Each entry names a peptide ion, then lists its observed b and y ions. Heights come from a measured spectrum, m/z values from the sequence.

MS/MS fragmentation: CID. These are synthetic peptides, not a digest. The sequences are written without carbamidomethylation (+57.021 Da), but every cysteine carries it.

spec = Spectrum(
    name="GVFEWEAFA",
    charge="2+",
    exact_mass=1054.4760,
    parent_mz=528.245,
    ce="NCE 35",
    moz=[157.097, 237.123, 304.166, 308.160, 433.208, 437.203, 619.287, 623.282, 748.330, 752.325, 819.367, 899.393, 966.436],
    int=[1, 7, 1, 7, 100, 37, 38, 27, 18, 4, 16, 2, 15],
    ion=["b2", "y2", "b3", "y3", "b4", "y4", "b5", "y5", "b6", "y6", "b7", "y7", "b8"]
)

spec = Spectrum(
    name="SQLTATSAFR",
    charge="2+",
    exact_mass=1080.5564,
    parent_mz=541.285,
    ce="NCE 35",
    moz=[175.119, 216.098, 322.187, 329.182, 377.198, 393.224, 430.230, 433.740, 480.257, 497.769, 501.267, 581.304, 602.314, 652.341, 689.346, 753.389, 760.384, 866.473, 907.452],
    int=[3, 58, 12, 52, 1, 8, 19, 4, 27, 2, 23, 49, 15, 44, 6, 96, 5, 100, 4],
    ion=["y1", "b2", "y2", "b3", "y7 2+", "y3", "b4", "y8 2+", "y4", "y9 2+", "b5", "y5", "b6", "y6", "b7", "y7", "b8", "y8", "b9"]
)

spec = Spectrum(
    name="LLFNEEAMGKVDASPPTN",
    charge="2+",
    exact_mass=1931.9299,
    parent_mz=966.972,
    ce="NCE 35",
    moz=[331.161, 374.244, 428.214, 488.287, 493.251, 515.246, 567.287, 586.283, 594.290, 616.821, 617.329, 658.811, 674.334, 701.310, 723.332, 746.372, 753.369, 780.354, 800.378, 817.409, 850.422, 853.888, 900.945, 910.430, 928.473, 948.450, 985.495, 1005.471, 1116.535, 1133.566, 1187.573, 1232.634, 1316.615, 1347.661, 1418.698, 1445.658, 1505.730, 1559.701, 1602.783, 1706.769],
    int=[3, 2, 45, 4, 1, 9, 1, 11, 4, 1, 4, 3, 1, 5, 6, 8, 7, 10, 14, 13, 10, 12, 23, 10, 10, 100, 13, 3, 7, 7, 6, 8, 4, 11, 16, 2, 63, 2, 3, 1],
    ion=["y3", "b3", "y4", "b4", "y10 2+", "y5", "b10 2+", "y6", "y12 2+", "b11 2+", "b5", "y13 2+", "b12 2+", "y7", "y14 2+", "b6", "b14 2+", "y15 2+", "y8", "b7", "b16 2+", "y16 2+", "b17 2+", "y17 2+", "y9", "b8", "y10", "b9", "y11", "b10", "y12", "b11", "y13", "b12", "b13", "y14", "b14", "y15", "b15", "y16"]
)

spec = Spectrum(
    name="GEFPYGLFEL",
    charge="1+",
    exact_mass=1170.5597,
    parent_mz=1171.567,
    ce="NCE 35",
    moz=[334.140, 408.213, 431.193, 521.297, 578.318, 594.256, 651.277, 741.382, 764.361, 838.435, 911.430, 985.503, 1040.472, 1114.546],
    int=[1, 2, 6, 1, 16, 4, 7, 1, 44, 95, 66, 51, 100, 1],
    ion=["b3", "y3", "b4", "y4", "y5", "b5", "b6", "y6", "b7", "y7", "b8", "y8", "b9", "y9"]
)

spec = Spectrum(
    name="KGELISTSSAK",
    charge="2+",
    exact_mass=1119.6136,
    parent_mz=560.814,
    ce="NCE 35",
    moz=[186.124, 218.150, 247.134, 271.171, 290.650, 305.182, 314.687, 315.166, 347.193, 365.211, 392.214, 403.735, 428.250, 452.243, 468.256, 487.761, 493.262, 541.334, 580.294, 628.366, 693.378, 729.414, 806.462, 816.446, 903.478, 935.504, 974.515, 992.526],
    int=[3, 5, 1, 1, 1, 6, 1, 6, 1, 1, 8, 1, 13, 5, 2, 2, 11, 30, 61, 6, 46, 5, 28, 6, 12, 19, 34, 100],
    ion=["b2", "y2", "y5 2+", "b5 2+", "y6 2+", "y3", "b6 2+", "b3", "y7 2+", "b7 2+", "y4", "y8 2+", "b4", "b9 2+", "y9 2+", "b10 2+", "y5", "b5", "y6", "b6", "y7", "b7", "y8", "b8", "b9", "y9", "b10", "y10"]
)

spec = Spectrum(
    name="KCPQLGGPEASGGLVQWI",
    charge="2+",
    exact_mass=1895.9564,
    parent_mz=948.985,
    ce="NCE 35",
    moz=[289.133, 318.181, 386.186, 446.240, 484.237, 514.244, 545.308, 563.271, 620.293, 627.328, 658.392, 676.835, 684.350, 715.414, 726.369, 741.371, 772.435, 790.398, 838.424, 859.467, 883.438, 930.504, 967.467, 1038.504, 1059.547, 1125.536, 1156.600, 1182.557, 1213.621, 1239.579, 1270.643, 1352.663, 1383.727, 1451.731, 1511.785, 1579.790, 1608.838, 1768.869],
    int=[1, 7, 3, 9, 1, 5, 4, 4, 4, 7, 4, 4, 7, 4, 13, 10, 14, 50, 7, 19, 100, 60, 9, 18, 1, 12, 9, 7, 9, 7, 17, 15, 9, 51, 1, 18, 11, 1],
    ion=["b2", "y2", "b3", "y3", "b9 2+", "b4", "y4", "b11 2+", "b13 2+", "b5", "y5", "b14 2+", "b6", "y6", "b15 2+", "b7", "y7", "b16 2+", "b8", "y8", "b17 2+", "y9", "b9", "b10", "y10", "b11", "y11", "b12", "y12", "b13", "y13", "b14", "y14", "b15", "y15", "b16", "y16", "y17"]
)

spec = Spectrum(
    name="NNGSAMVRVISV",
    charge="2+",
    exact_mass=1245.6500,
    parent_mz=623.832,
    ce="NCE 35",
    moz=[205.118, 229.093, 286.115, 318.202, 373.147, 402.244, 417.271, 444.184, 465.235, 481.279, 521.777, 565.293, 566.811, 573.372, 575.224, 672.440, 674.293, 803.481, 830.394, 874.518, 929.462, 961.550, 1018.571, 1042.546, 1129.578],
    int=[10, 7, 5, 7, 4, 1, 5, 6, 18, 2, 36, 100, 43, 36, 19, 9, 5, 12, 5, 9, 15, 2, 9, 38, 1],
    ion=["y2", "b2", "b3", "y3", "b4", "y7 2+", "y4", "b5", "b9 2+", "y9 2+", "b10 2+", "b11 2+", "y11 2+", "y5", "b6", "y6", "b7", "y7", "b8", "y8", "b9", "y9", "y10", "b10", "b11"]
)